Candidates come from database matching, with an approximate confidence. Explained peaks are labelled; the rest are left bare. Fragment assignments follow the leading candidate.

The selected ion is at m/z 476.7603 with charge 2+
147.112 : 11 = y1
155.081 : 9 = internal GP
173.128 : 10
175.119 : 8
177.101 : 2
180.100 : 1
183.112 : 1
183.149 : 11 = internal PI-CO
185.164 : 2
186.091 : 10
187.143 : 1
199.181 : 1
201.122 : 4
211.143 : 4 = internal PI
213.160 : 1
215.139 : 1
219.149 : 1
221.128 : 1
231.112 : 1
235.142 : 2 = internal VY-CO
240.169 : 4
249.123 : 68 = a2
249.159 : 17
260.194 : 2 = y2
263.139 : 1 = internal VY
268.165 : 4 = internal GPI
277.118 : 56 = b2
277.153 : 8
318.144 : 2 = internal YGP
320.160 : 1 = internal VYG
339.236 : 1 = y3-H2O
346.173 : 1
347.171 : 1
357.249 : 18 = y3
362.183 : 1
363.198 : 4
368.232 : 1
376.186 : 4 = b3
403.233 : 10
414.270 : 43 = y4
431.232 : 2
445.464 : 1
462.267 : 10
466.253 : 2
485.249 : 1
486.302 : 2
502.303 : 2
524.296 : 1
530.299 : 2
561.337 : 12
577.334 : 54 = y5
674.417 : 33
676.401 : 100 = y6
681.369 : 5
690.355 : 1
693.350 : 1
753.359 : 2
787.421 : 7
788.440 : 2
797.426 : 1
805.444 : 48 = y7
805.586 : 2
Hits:
1) FEVYGPIK, firm, 99%
Mods: none; Calculated monoisotopic mass: 951.5066 Da; Precursor mass error: -0.5 ppm; Peptide ends: one end was not made by the enzyme

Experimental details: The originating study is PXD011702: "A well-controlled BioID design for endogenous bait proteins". The sample derives from Homo sapiens. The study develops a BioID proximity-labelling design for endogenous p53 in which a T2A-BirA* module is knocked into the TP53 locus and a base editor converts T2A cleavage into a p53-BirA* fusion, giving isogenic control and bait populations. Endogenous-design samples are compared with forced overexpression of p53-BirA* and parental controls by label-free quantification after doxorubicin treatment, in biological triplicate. Sample conditions: strain: HCT116; material: cells; treatment: doxorubicin and biotin; dose: doxorubicin 1 µM; biotin 50 µM; time: 24 h; medium: McCoy's 5A with dialyzed FBS; extract: streptavidin enrichment of biotinylated proteins. The protease here was trypsin. Source instrument: Q Exactive. These are deconvoluted peaks, so an ion of higher charge, the precursor included, can appear at its 1+ m/z.